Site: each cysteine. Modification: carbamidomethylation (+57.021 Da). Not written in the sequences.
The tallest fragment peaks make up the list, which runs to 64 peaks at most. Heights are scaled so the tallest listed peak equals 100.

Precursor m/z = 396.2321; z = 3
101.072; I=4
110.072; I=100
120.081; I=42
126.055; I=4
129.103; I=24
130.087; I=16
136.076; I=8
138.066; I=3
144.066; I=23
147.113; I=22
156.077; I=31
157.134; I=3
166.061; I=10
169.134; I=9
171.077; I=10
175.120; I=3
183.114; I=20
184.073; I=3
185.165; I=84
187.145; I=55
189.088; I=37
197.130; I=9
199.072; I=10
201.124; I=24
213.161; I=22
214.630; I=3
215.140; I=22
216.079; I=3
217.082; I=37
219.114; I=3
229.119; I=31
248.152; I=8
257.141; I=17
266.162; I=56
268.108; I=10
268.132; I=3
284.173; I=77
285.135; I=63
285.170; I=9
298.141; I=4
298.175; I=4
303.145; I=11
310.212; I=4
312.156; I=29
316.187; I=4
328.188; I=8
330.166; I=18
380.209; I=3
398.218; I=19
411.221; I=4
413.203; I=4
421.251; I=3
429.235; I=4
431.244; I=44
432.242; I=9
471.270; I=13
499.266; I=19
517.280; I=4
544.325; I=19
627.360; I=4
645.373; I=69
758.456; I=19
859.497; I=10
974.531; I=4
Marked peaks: 110.072 -> immonium H; 120.081 -> immonium F; 129.103 -> y1-H2O; 130.087 -> y1-NH3; 147.113 -> y1; 185.165 -> a2; 187.145 -> internal TI-CO; 189.088 -> internal DT-CO; 197.130 -> internal TI-H2O; 199.072 -> internal DT-H2O; 201.124 -> internal LD-CO; 213.161 -> b2; 215.140 -> internal TI; 217.082 -> internal DT; 229.119 -> internal LD; 257.141 -> internal FH-CO; 266.162 -> y2-H2O; 284.173 -> y2; 285.135 -> internal FH; 298.175 -> internal TIT-H2O; 312.156 -> internal LDT-H2O; 316.187 -> internal TIT; 328.188 -> b3; 330.166 -> internal LDT; 398.218 -> internal LFH; 411.221 -> b4-H2O; 421.251 -> y7-H2O²⁺; 429.235 -> b4; 431.244 -> y3; 499.266 -> internal TLFH; 544.325 -> y4; 627.360 -> y5-H2O; 645.373 -> y5; 758.456 -> y6; 859.497 -> y7; 974.531 -> y8
Sequence: VLDTITLFHK, near certain, 99%
Modified residues: none | Elemental formula: C56H91N13O15 | Precursor error: -1.1 ppm | Share of listed intensity explained: 82% | Bond coverage: 8 of 9 | Source protein: DUF1687-domain-containing protein (NCU02595, Q7SG25) | Stretches of unproven order: V1-L2

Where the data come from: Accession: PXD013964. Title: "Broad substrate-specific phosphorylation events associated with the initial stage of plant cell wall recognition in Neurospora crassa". Sample origin: Neurospora crassa. Recorded for this sample: strain: FGSC 2489; genotype: wild type; medium: Vogel's salts, pre-grown on 2% sucrose; treatment: D-xylose; dose: 2 mM; time: 2 minute. Enzymatic digestion was performed using trypsin. MS instrument: Q Exactive.